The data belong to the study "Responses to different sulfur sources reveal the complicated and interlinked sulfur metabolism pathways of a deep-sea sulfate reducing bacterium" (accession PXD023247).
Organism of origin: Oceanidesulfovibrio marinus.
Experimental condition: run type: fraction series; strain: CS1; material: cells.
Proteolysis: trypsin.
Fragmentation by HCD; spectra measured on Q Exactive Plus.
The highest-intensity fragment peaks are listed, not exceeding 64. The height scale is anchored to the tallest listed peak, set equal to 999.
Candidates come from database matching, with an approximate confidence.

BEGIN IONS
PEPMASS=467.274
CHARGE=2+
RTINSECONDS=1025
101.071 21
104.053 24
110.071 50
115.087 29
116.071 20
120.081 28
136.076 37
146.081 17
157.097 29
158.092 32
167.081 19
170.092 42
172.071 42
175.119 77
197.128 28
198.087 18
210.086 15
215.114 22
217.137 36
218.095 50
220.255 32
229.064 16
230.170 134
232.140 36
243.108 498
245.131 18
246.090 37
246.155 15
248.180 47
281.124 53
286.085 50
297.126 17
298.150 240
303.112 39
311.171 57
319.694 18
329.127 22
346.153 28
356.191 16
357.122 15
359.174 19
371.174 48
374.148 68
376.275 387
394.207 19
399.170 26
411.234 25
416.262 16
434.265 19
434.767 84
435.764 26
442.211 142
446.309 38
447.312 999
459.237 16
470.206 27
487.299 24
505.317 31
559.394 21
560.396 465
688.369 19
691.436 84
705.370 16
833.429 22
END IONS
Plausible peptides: {"AGNMLAK[+229.1629]": 0.85}
Modifications: a TMT 6/10/11-plex tag on K7; Formula: C37[13C]4H73N10[15N]O11S; Intensity explained: 65%; Bond coverage: 4 of 6; Precursor neutral mass: 932.533 Da
Explained peaks: a(2) 101.07, imm. M 104.05, int(GN) 172.07, a(3) 215.11, int(ML-CO) 217.14, int(NM-CO) 218.10, intact tag 230.17, b(3) 243.11, int(ML) 245.13, int(NM) 246.09, int(GNM) 303.11, a(4) 346.15, b(4)-NH3 357.12, int(NML) 359.17, b(4) 374.15, y(1) 376.28, y(2) 447.31, b(5)-NH3 470.21, y(3) 560.40, y(4) 691.44